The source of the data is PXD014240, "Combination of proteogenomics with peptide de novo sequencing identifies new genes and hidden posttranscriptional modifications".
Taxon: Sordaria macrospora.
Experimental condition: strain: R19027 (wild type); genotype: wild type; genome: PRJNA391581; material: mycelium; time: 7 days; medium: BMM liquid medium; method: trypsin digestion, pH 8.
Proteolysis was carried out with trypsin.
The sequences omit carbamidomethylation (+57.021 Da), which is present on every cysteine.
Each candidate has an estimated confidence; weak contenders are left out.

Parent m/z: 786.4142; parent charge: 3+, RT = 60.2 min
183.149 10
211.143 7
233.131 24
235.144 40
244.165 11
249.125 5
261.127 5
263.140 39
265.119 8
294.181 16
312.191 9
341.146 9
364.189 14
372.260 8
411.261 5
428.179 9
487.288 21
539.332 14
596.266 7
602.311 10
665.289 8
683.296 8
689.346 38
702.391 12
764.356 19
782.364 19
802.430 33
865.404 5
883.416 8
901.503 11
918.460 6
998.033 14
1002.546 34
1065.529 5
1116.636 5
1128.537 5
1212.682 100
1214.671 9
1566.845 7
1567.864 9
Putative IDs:
- VYTPAGDSPASVPITVLSN(+0.98)DKPK	0.99
Mods: deamidation on N19
Elemental formula: C105H169N25O36
Theoretical neutral mass: 2356.2162 Da
Bond coverage: 11 of 22
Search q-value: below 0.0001
Observed mass: 2356.221 Da
Order taken from the database: V1-Y2, P4-V12, P13-I14, P22-K23
Assignments: y11 = 1212.682, a2 = 235.144, b2 = 263.140, y6 = 689.346, y9 = 1002.546, y7 = 802.430, y4 = 487.288, int(PIT-H2O) = 294.181, b3 = 364.189, y2 = 244.165, y8 = 901.503, y5 = 602.311, int(PI-CO) = 183.149, int(PAGDS) = 428.179, int(PAGD) = 341.146, int(PIT) = 312.191, int(YT) = 265.119, y3 = 372.260, int(PI) = 211.143, int(VPIT) = 411.261